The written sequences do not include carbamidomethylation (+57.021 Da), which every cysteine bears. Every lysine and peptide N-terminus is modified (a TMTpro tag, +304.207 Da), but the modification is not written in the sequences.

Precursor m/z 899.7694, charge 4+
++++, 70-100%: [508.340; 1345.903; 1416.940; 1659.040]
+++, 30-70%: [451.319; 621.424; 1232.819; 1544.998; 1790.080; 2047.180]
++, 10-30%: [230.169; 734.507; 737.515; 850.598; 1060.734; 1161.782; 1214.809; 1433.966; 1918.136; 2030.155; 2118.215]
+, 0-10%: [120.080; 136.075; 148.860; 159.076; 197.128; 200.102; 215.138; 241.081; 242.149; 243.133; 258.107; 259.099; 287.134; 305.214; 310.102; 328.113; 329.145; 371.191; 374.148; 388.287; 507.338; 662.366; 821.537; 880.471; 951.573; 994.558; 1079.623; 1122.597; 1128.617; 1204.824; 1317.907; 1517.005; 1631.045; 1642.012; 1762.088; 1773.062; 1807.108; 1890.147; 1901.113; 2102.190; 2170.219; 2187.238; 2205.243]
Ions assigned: b10 = 1659.04 | y2 = 508.34 | b8 = 1416.94 | b7 = 1345.90 | b6 = 1232.82 | b11 = 1790.08 | b9 = 1545.00 | b13 = 2047.18 | y3 = 621.42 | y1 = 451.32 | b2 = 850.60 | b5 = 1161.78 | b12 = 1918.14 | b4 = 1060.73 | b1 = 737.52 | b6-H2O = 1214.81 | b13-NH3 = 2030.16 | y4 = 734.51 | b14 = 2118.22 | y5 = 821.54 | cleaved tag = 305.21 | a10 = 1631.05 | b15-H2O = 2187.24 | int AQ = 200.10 | a7 = 1317.91 | int LE = 243.13 | b15 = 2205.24 | b12-NH3 = 1901.11 | int QE = 258.11 | a9 = 1517.01 | y7 = 1079.62 | int QNM = 374.15 | int QEA = 329.15 | int SAQ = 287.13 | b10-NH3 = 1642.01 | int LT-H2O = 197.13 | int AS = 159.08 | a11 = 1762.09 | int QLE = 371.19 | int LT = 215.14 | a6 = 1204.82 | b11-NH3 = 1773.06 | a12 = 1890.15 | int QL = 242.15
Interpretation: KLPLTALAQNMQEASAQLEESLLGK [secure, 99%]
Elemental formula: C140[13C]21H274N34[15N]6O48S
Explained intensity: 91%
Backbone bonds with an ion: 20 of 24
Protein: Rho GTPase-activating protein 17 (Arhgap17, Q3UIA2)
Measured neutral mass: 3595.048 Da

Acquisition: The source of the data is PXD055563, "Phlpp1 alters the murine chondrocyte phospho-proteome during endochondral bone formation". Derived from Mus musculus. Experimental condition: material: chondrocytes; extract: total protein (unenriched); fraction: 09. Proteolytic enzyme: trypsin. Instrument = Orbitrap Fusion Lumos.